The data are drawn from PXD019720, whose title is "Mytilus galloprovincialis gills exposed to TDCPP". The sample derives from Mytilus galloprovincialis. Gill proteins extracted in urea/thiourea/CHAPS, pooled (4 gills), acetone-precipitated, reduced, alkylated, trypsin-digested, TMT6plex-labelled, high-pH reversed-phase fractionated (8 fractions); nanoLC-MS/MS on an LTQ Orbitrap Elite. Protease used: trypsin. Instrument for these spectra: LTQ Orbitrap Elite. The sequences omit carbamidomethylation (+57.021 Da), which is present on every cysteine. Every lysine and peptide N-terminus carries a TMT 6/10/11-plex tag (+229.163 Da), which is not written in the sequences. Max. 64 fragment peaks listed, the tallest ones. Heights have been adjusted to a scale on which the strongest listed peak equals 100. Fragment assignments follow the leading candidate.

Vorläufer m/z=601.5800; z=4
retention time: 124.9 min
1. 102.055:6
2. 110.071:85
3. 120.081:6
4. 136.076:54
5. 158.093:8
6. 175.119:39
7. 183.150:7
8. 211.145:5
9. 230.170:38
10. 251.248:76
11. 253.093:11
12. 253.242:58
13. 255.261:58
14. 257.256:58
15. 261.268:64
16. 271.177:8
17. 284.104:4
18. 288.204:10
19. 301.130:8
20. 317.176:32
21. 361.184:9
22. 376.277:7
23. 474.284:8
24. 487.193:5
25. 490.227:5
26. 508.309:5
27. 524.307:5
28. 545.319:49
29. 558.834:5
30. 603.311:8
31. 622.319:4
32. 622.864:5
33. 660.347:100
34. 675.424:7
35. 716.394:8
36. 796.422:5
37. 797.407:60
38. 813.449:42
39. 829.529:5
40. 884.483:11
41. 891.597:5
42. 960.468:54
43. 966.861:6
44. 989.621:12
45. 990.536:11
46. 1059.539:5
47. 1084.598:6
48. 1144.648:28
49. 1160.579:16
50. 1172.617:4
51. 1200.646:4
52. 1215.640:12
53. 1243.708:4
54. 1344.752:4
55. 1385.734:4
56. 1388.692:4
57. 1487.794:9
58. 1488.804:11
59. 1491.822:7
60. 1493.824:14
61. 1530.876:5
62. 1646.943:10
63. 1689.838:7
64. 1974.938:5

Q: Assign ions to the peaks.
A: y1 at 175.119 | y2 at 288.204 | y3 at 474.284 | y4 at 545.319 | y5 at 660.347 | y6 at 797.407 | y7 at 960.468 | y8 at 1059.539 | y9 at 1160.579 | y11 at 1388.692 | b3 at 829.529 | b4++ at 508.309 | b5 at 1144.648 | b6 at 1243.708 | b7 at 1344.752 | y1-NH3 at 158.093 | y2-NH3 at 271.177 | int HD at 253.093 | int NW at 301.130 | int YHDA at 487.193 | imm. E at 102.055 | imm. H at 110.071 | imm. Y at 136.076 | intact tag at 230.170

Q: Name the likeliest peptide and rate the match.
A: KQNWEVTVYHDAWIR (99%)

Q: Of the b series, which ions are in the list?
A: b3, b4, b5, b6 and b7.

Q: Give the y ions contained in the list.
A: y1, y2, y3, y4, y5, y6, y7, y8, y9 and y11.

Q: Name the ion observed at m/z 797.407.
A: The peak at m/z 797.407 comes from y6, that is, the last 6 residues (HDAWIR), charge 1+.